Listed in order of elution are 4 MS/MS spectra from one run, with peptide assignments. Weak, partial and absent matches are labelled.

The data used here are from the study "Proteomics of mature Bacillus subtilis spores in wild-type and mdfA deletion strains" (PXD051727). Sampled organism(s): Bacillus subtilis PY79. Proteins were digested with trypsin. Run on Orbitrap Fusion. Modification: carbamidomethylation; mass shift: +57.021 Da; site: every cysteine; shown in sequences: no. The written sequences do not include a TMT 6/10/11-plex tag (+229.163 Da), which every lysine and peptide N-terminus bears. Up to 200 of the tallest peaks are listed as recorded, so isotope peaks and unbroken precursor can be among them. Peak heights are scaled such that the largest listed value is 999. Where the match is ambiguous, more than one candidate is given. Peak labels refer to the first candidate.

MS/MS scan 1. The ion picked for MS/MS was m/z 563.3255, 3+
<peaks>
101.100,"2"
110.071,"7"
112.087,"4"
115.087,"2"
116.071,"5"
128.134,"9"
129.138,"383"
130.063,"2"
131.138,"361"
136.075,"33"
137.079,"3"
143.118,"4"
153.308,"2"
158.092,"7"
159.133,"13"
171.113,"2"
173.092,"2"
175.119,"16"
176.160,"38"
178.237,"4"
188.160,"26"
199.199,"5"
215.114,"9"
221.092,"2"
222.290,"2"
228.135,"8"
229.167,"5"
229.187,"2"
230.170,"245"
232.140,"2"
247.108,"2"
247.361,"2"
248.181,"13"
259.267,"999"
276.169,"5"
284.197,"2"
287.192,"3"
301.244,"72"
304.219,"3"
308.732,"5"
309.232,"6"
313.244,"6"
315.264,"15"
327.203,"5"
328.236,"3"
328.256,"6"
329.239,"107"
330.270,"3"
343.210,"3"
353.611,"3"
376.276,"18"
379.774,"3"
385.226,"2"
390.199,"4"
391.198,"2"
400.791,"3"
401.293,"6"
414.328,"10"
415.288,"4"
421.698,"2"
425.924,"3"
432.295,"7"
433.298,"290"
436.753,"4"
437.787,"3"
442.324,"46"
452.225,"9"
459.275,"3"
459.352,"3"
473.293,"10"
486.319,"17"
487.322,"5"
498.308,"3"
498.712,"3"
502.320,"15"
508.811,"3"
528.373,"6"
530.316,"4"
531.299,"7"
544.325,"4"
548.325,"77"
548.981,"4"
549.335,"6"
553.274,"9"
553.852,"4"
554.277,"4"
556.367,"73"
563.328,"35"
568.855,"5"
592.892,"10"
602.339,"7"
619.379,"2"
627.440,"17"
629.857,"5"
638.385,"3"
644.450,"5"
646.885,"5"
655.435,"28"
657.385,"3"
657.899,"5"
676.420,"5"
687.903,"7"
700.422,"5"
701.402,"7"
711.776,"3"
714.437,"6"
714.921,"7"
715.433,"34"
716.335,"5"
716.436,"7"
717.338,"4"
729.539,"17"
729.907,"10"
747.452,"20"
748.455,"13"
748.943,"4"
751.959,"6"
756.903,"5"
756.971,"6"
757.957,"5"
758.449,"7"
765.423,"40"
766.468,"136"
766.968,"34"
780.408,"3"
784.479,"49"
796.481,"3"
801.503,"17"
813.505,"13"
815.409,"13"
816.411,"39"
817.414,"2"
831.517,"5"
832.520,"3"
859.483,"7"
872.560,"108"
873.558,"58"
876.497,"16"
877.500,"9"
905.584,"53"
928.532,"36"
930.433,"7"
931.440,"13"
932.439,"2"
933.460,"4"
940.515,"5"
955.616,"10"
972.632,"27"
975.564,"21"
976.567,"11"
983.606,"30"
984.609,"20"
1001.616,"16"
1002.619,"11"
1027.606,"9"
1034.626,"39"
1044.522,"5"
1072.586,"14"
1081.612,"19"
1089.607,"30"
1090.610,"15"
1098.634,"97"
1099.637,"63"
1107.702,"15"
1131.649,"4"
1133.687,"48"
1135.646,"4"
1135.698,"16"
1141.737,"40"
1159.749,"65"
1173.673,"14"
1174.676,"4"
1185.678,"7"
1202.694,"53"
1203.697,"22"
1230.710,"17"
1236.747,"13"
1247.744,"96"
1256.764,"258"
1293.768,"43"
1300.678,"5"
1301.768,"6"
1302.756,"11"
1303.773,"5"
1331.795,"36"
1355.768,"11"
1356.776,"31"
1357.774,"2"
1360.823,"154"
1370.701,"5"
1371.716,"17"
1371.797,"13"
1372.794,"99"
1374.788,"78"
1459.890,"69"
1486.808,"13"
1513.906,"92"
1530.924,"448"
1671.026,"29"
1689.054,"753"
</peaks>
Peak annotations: no assignments
Proposed sequence: none found
Precursor neutral mass: 1686.955 Da

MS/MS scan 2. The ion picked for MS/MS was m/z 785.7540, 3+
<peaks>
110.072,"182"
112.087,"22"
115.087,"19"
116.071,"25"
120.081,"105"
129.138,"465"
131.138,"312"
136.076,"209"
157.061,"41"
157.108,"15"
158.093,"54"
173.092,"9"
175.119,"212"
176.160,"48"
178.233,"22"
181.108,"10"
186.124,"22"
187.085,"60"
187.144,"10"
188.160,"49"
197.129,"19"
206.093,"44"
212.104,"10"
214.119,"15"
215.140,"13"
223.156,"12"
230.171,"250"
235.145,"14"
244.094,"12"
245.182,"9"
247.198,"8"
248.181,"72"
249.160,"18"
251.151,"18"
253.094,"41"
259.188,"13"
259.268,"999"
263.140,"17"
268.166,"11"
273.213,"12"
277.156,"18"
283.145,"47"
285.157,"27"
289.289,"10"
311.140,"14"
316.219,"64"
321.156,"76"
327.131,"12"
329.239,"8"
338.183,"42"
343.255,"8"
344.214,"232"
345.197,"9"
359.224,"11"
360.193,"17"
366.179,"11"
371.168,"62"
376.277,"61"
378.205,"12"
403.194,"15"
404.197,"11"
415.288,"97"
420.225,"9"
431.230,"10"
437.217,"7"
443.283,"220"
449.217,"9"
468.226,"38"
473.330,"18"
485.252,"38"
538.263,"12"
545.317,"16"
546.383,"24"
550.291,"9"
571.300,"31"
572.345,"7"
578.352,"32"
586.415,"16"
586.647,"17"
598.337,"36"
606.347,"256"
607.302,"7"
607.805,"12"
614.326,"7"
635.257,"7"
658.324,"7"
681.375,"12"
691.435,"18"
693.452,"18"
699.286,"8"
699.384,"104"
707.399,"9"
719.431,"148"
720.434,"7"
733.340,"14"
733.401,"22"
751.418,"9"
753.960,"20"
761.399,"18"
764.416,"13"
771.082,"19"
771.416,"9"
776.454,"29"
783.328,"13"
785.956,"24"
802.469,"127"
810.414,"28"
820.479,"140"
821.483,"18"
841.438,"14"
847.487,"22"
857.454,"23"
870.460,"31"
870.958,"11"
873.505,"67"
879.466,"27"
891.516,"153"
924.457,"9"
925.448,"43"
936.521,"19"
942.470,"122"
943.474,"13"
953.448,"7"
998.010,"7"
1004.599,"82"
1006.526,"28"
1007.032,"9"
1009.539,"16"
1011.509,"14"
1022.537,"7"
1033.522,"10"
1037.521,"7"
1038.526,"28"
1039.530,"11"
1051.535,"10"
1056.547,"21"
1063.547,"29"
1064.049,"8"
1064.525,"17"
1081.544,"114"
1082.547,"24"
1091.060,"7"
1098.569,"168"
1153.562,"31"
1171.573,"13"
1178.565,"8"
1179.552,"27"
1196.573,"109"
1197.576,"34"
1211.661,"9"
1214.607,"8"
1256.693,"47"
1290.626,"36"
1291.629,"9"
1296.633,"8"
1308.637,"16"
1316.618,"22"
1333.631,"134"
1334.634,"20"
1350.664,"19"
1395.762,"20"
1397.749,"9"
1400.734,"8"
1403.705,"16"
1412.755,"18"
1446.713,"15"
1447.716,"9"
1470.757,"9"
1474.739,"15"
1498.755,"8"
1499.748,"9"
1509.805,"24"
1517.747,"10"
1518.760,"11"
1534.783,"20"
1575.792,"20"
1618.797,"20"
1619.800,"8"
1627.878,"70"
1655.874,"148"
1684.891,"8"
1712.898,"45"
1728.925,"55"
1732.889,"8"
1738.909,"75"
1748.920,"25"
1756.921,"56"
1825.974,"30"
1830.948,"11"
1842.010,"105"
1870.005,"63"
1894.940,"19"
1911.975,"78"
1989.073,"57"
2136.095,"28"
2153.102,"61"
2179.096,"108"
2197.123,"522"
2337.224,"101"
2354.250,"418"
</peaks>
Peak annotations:
immonium H 110.072
immonium R-17 112.087
immonium F 120.081
tag reporter 129.138
tag reporter 131.138
immonium Y 136.076
y(1)-18 157.108
y(1)-17 158.093
internal TA 173.092
y(1) 175.119
internal LT-28 187.144
internal LT-18 197.129
internal LT 215.140
internal LH-28 223.156
whole tag 230.171
internal VY-28 235.145
internal NE 244.094
internal YL-28 249.160
internal LH 251.151
internal HD 253.094
internal VY 263.140
internal YL 277.156
internal FY-28 283.145
internal FY 311.140
a(1) 316.219
y(2)-17 321.156
y(2) 338.183
b(1) 344.214
internal YLT-18 360.193
internal LHD 366.179
internal YLT 378.205
a(2) 415.288
internal ALHD 437.217
b(2) 443.283
y(3)-17 468.226
y(3) 485.252
a(3) 578.352
y(4) 598.337
b(3) 606.347
y(9)^2 607.302
y(9)^2 13C 607.805
y(5)-18 681.375
a(4) 691.435
y(5) 699.384
b(4) 719.431
b(4) 13C 720.434
b(5)-18 802.469
y(6)-18 810.414
b(5) 820.479
b(5) 13C 821.483
b(13)-17^2 870.460
b(13)-17^2 13C 870.958
b(6)-18 873.505
b(6) 891.516
y(7)-18 924.457
y(7)-17 925.448
y(7) 942.470
y(7) 13C 943.474
b(7) 1004.599
y(8)-17 1081.544
y(8)-17 13C 1082.547
y(8) 1098.569
y(9)-17 1196.573
y(9)-17 13C 1197.576
b(9) 1256.693
y(10)-17 1333.631
y(10)-17 13C 1334.634
y(10) 1350.664
b(10)-17 1395.762
y(11)-17 1446.713
y(11)-17 13C 1447.716
b(11)-17 1509.805
y(12)-17 1517.747
y(12)-17 13C 1518.760
y(12) 1534.783
y(13)-17 1618.797
y(13)-17 13C 1619.800
a(12) 1627.878
b(12) 1655.874
a(13) 1728.925
b(13)-18 1738.909
y(14) 1748.920
b(13) 1756.921
a(14) 1842.010
b(14) 1870.005
y(15)-17 1894.940
y(15) 1911.975
parent 2354.250
Proposed sequence: NVYLTALHDRNETLFYR via the M+1 peak
Confidence: almost certain
Modifications: only the fixed ones
Precursor neutral mass: 2354.240 Da (M+1 peak)

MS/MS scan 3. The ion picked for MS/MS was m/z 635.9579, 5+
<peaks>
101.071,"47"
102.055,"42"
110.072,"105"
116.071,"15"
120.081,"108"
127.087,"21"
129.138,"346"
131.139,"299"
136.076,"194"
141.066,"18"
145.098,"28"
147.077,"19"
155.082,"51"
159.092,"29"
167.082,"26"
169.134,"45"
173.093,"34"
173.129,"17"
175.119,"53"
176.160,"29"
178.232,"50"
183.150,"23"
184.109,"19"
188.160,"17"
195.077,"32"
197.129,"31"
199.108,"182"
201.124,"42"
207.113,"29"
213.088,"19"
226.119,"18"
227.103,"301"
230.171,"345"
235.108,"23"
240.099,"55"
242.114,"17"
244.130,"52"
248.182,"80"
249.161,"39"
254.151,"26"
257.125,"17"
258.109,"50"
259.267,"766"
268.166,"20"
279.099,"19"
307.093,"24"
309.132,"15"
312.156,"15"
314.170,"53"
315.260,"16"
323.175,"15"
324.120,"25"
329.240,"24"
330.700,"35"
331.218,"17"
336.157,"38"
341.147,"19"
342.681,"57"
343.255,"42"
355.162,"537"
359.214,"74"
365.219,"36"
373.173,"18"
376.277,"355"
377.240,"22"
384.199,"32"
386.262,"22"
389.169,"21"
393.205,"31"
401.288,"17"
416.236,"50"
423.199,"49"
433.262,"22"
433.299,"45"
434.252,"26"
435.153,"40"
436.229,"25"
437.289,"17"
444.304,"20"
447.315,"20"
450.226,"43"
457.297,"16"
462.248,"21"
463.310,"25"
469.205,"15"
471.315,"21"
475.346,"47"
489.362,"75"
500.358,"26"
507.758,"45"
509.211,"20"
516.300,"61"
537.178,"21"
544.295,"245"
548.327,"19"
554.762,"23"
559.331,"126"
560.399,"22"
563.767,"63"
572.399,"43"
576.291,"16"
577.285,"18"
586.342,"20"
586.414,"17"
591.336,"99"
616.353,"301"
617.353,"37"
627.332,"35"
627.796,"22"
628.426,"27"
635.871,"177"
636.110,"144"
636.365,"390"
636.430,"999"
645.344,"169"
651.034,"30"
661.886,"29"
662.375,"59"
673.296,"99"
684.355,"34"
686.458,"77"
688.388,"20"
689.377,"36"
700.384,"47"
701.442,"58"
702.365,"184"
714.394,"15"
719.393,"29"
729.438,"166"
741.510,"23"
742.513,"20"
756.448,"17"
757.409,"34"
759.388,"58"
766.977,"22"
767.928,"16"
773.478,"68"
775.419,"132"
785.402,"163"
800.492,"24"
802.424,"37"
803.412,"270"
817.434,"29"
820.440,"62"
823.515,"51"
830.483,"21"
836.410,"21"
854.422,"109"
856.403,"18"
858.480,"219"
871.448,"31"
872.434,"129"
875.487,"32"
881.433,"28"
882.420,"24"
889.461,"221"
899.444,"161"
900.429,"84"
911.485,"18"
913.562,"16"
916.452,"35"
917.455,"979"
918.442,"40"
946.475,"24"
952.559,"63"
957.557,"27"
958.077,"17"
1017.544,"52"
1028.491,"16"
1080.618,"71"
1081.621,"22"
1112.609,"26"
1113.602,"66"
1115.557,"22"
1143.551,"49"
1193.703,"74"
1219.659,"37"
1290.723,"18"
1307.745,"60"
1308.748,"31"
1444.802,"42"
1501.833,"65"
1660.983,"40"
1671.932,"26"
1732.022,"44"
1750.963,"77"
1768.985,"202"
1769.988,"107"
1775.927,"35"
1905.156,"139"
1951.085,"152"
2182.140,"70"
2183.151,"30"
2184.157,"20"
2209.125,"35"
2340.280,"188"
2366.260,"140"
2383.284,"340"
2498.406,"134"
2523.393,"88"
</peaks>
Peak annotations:
immonium Q 101.071
immonium E 102.055
immonium H 110.072
tag reporter 129.138
tag reporter 131.139
immonium Y 136.076
y(1) 175.119
whole tag 230.171
a(1) 315.260
b(1) 343.255
y(3) 401.288
b(2) 444.304
y(4) 500.358
b(3) 559.331
b(4) 616.353
b(4) 13C 617.353
y(6) 686.458
a(5) 701.442
y(12)-17^2 714.394
b(5) 729.438
y(7) 823.515
a(6) 830.483
b(6) 858.480
y(8) 952.559
y(9) 1080.618
y(9) 13C 1081.621
b(9)-17 1112.609
b(9)-17 13C 1113.602
y(10) 1193.703
y(11)-17 1290.723
y(11) 1307.745
y(11) 13C 1308.748
y(12) 1444.802
y(13) 1501.833
y(15) 1671.932
y(16)-18 1750.963
y(16) 1768.985
y(16) 13C 1769.988
Proposed sequence: LTN[Deamidated]GIEVTAYIPGIGHNLQEHSVVLIR via the M+2 peak
Confidence: highly likely
Modifications: deamidation on N3
Precursor neutral mass: 3174.753 Da (M+2 peak)

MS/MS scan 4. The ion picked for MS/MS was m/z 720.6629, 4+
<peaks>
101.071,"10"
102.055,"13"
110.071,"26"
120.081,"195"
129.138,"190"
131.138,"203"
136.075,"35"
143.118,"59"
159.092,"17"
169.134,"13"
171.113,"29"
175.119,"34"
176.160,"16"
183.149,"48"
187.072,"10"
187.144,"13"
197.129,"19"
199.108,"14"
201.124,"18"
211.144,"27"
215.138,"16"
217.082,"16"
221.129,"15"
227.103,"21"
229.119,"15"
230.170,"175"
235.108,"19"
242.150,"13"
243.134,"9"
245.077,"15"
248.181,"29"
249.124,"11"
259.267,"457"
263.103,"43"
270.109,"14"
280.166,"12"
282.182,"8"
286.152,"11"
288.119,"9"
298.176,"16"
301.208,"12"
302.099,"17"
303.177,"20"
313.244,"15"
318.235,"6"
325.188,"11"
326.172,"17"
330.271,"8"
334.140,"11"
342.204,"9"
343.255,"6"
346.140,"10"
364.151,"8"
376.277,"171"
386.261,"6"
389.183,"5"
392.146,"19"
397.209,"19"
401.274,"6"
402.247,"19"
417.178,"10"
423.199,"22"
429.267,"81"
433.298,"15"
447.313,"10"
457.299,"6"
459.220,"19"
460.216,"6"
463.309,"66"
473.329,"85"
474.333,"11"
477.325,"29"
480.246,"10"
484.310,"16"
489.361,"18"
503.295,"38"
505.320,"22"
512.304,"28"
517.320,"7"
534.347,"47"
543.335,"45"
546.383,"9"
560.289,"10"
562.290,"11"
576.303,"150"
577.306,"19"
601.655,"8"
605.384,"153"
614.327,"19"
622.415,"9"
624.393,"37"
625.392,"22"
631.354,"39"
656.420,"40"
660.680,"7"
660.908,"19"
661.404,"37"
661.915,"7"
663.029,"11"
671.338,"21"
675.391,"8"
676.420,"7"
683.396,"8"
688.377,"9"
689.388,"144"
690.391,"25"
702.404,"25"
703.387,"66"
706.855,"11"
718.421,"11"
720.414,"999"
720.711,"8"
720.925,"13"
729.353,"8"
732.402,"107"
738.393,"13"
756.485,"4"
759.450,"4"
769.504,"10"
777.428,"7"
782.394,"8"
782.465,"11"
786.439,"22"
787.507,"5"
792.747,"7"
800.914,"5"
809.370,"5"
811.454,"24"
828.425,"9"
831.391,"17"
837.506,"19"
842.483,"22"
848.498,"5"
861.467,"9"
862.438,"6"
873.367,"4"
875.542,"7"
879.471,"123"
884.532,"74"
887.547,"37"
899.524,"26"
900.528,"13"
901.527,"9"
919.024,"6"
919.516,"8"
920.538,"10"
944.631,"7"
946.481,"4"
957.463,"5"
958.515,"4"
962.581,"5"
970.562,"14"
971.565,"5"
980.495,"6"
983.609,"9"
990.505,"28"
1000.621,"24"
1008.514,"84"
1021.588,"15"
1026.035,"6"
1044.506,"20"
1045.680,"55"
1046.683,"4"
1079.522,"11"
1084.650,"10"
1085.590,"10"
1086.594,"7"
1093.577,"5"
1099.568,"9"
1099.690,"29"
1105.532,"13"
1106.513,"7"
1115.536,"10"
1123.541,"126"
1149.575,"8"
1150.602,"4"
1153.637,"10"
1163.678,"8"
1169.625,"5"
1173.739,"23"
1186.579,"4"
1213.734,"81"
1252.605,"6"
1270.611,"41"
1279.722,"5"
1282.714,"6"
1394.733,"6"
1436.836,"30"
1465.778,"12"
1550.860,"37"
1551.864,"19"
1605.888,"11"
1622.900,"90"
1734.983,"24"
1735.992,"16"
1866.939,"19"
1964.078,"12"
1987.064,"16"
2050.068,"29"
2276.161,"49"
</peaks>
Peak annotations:
immonium E 102.055
immonium F 120.081
tag reporter 129.138
tag reporter 131.138
whole tag 230.170
y(1) 376.277
y(2) 477.325
b(3) 543.335
y(3) 624.393
y(3) 13C 625.392
b(4) 656.420
parent^4 720.414
b(5) 769.504
y(6) 837.506
b(6) 884.532
y(7)-64 920.538
b(7) 983.609
y(8)-64 1021.588
b(8) 1084.650
y(8) 1085.590
y(8) 13C 1086.594
Proposed sequence: DVVLLDVTPLSLGIETM[Oxidation]GGVFTK via the M+1 peak
Confidence: highly likely
Modifications: oxidation on M17
Precursor neutral mass: 2878.622 Da (M+1 peak)